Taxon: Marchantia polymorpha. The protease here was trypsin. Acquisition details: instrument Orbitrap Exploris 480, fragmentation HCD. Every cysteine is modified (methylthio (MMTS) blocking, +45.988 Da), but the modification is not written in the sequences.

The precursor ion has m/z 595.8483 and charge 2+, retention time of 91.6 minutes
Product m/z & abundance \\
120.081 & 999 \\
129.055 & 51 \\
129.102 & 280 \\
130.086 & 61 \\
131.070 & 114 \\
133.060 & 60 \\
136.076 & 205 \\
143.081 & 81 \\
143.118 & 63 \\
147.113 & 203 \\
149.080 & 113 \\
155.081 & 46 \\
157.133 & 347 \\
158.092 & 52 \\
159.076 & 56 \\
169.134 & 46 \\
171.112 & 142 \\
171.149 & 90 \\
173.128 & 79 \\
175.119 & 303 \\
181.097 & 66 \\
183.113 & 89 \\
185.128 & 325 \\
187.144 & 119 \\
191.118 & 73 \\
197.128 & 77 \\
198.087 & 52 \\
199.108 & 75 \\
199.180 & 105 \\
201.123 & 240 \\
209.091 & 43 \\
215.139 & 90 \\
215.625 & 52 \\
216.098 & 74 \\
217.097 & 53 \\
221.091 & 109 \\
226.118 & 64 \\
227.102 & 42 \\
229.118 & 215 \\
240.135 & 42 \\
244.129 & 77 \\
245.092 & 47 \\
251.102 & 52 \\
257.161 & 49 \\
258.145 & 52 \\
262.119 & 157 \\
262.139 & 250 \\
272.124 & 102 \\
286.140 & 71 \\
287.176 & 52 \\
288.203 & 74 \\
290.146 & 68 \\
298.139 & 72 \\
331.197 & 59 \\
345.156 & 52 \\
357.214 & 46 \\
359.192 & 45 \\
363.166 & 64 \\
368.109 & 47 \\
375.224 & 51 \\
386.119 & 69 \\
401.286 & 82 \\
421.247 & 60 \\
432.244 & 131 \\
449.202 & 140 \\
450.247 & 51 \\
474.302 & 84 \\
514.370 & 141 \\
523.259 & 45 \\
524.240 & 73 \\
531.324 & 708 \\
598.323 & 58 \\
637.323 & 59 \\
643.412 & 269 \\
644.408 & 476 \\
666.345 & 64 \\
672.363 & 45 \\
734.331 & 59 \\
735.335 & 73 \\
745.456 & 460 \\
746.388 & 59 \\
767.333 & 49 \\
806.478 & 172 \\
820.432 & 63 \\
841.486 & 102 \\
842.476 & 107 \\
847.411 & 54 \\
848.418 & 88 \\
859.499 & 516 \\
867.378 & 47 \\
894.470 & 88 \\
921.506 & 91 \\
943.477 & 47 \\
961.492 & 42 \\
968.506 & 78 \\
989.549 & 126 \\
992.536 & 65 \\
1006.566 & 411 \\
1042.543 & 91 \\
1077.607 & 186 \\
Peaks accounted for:
175.119	y1 +R
474.302	y4 +SLV
531.324	y5 +G
644.408	y6 +I
745.456	y7 +T
859.499	y8 +N
1006.566	y9 +F
1077.607	y10 +A
185.128	b2 +LA
158.092	y1-NH3
257.161	y2-NH3
841.486	y8-H2O
842.476	y8-NH3
421.247	y8-H2O^2
989.549	y9-NH3
157.133	a2
143.118	int(IG-CO)
171.112	int(IG)
173.128	int(SL-CO)
183.113	int(SL-H2O)
187.144	int(TI-CO)
197.128	int(TI-H2O)
198.087	int(NT-H2O)
201.123	int(SL)
215.139	int(TI)
216.098	int(NT)
240.135	int(IGS-H2O)
258.145	int(IGS)
262.119	int(FN)
345.156	int(FNT-H2O)
357.214	int(GSLV)
359.192	int(TIGS)
363.166	int(FNT)
120.081	immonium F
First choice: LAFNTIGSLVR
How sure: very high, 99%
Modifications: none
Chemical formula: C54H91N15O15
Theoretical neutral mass: 1189.6819 Da
Error: +0.1 ppm
Explained intensity: 54%
Bond coverage: 8 of 10
Protein: Geranylgeranyl diphosphate reductase, chloroplastic (Mp_4g20130, A0AAF6BBV5)
Residues: 504-514
Neutral mass: 1189.682 Da
Stretches of unproven order: S8-V10